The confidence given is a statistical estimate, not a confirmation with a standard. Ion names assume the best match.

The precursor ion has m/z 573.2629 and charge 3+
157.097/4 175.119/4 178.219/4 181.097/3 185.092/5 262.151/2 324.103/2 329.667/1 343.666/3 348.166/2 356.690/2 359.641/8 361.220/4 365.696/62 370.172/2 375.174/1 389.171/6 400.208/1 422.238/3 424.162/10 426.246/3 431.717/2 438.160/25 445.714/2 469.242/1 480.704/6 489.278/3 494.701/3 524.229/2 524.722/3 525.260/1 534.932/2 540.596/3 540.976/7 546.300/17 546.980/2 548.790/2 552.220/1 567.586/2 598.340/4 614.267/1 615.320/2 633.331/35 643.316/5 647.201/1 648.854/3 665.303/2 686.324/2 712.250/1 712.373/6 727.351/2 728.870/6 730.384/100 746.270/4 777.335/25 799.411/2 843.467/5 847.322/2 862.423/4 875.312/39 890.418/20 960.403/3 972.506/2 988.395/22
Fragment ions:
157.10,int(PS-CO)
175.12,y1
185.09,int(PS)
262.15,y2
324.10,b2
356.69,y7-H2O 2+
361.22,y3
365.70,y7 2+
370.17,int(PSGQ)
389.17,b6-H3PO4 2+
422.24,y8 2+
438.16,b6 2+
445.71,b7-H3PO4 2+
469.24,int(PSGQV)
489.28,y4
494.70,b7 2+
546.30,y5
552.22,int(S(+79.97)RVE)
567.59,precursor-NH3 3+
615.32,y6-H2O
633.33,y6
647.20,b4
648.85,y12-H3PO4 2+
712.37,y7-H2O
728.87,y13-H3PO4 2+
730.38,y7
746.27,b5
777.34,b6-H3PO4
843.47,y8
847.32,a6
875.31,b6
890.42,b7-H3PO4
960.40,a7
972.51,y9
988.40,b7
Sequences that fit:
#1 YC(+57.02)S(+79.97)RVEIPSGQVSR [confident, 99%]
Mods: carbamidomethylation on C2 and phosphorylation on S3; Formula: C68H113N22O26PS; Mass error: +0.8 ppm; Backbone bonds with an ion: 11 of 13; From protein: Xin actin-binding repeat-containing protein 1 (Xirp1, O70373); Residues: 686-699; Protein's organism: Mus musculus; Neutral mass: 1716.767 Da

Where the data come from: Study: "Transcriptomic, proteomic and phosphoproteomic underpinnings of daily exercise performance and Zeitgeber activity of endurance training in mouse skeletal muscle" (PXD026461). Sample from Mus musculus.